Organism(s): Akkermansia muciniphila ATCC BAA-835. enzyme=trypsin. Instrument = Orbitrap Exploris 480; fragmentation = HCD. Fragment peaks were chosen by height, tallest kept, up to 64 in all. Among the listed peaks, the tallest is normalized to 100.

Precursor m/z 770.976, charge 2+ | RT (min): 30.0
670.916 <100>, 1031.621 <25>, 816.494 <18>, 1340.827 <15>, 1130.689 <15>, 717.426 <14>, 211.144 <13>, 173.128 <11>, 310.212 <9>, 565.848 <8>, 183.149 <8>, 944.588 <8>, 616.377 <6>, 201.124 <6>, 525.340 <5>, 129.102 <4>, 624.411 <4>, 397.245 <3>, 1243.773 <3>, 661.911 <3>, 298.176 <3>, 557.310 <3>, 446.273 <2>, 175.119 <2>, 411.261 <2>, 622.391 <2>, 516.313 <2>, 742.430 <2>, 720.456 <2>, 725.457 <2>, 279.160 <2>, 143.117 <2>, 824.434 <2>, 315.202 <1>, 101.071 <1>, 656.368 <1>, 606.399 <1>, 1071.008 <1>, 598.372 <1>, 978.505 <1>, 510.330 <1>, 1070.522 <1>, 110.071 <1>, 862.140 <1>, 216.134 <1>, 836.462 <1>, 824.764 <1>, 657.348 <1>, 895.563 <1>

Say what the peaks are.
ion	m/z
y1	175.119
y4	446.273
y6	616.377
y7	717.426
y8	816.494
y9	944.588
y10	1031.621
y10++	516.313
y11	1130.689
y11++	565.848
y12	1243.773
y12++	622.391
y13	1340.827
y13++	670.916
y14++	720.456
b2	201.124
b3	298.176
b4	411.261
b5	510.330
b7	725.457
y6-H2O	598.372
y13-H2O++	661.911
a2	173.128
int. PI-CO	183.149
int. PI	211.144
int. SK	216.134
int. VPI	310.212
int. VSK	315.202
int. PIVS	397.245
int. PIVSK	525.340
int. PIVSKV	624.411

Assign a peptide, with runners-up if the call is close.
TVPIVSKVTGISLAR (99%)

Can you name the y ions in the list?
y1, y4, y6, y7, y8, y9, y10, y11, y12, y13 and y14.